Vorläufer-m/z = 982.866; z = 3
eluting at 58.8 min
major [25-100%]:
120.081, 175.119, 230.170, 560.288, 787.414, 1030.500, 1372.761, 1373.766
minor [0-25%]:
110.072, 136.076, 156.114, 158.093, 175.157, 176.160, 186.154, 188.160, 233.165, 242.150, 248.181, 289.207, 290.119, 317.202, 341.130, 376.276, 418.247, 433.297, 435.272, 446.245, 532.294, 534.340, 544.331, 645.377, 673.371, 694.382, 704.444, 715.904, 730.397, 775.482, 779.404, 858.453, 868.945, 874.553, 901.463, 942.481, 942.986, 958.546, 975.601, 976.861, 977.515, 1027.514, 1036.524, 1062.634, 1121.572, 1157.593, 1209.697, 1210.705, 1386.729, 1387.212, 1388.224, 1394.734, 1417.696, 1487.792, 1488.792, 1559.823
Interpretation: (+229.16)-SENLGQGDK(+229.16)ADYFSTVAAVVFLR as its M+1 isotope
ID confidence: 0.90
PTMs: a TMT 6/10/11-plex tag on the N-terminus and a TMT 6/10/11-plex tag on K9; Elemental formula: C127[13C]8H211N31[15N]2O40; Backbone bonds with an ion: 19 of 22; Species: Mus musculus; Order taken from the database: G7-D8, A18-V19, F21-L22
Labelled peaks: 175.119: y1 | 435.272: y3 | 534.340: y4 | 704.444: y6 | 775.482: y7 | 874.553: y8 | 975.601: y9 | 1062.634: y10 | 1209.697: y11 | 1372.761: y12 | 1487.792: y13 | 958.546: y15 2+ | 317.202: b1 | 446.245: b2 | 560.288: b3 | 673.371: b4 | 730.397: b5 | 858.453: b6 | 1030.500: b8 | 694.382: b9 2+ | 787.414: b11 2+ | 868.945: b12 2+ | 942.481: b13 2+ | 1036.524: b15 2+ | 1121.572: b17 2+ | 158.093: y1-NH3 | 1027.514: b15-H2O 2+ | 289.207: a1 | 418.247: a2 | 532.294: a3 | 645.377: a4 | 976.861: precursor-NH3 3+ | 242.150: internal-VAA | 544.331: internal-DK(+229.16)A | 120.081: F immonium | 136.076: Y immonium | 230.170: tag ion | 942.986: b13 2+ isotope | 1210.705: y11 isotope | 1373.766: y12 isotope | 1488.792: y13 isotope

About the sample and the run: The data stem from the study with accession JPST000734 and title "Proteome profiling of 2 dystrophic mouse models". The analysed material came from Mus musculus. Recorded for this sample: strain: C57BL/6 background; material: tibialis anterior muscle; health: mixed: healthy and Duchenne muscular dystrophy models; time: 16 weeks of age; multiplexed genotypes: wild type, mdx, mdx52 (3 mice each); fraction: IEF fraction 46. For digestion, trypsin was used. Peptides were fragmented with HCD and the spectra were recorded on Q Exactive.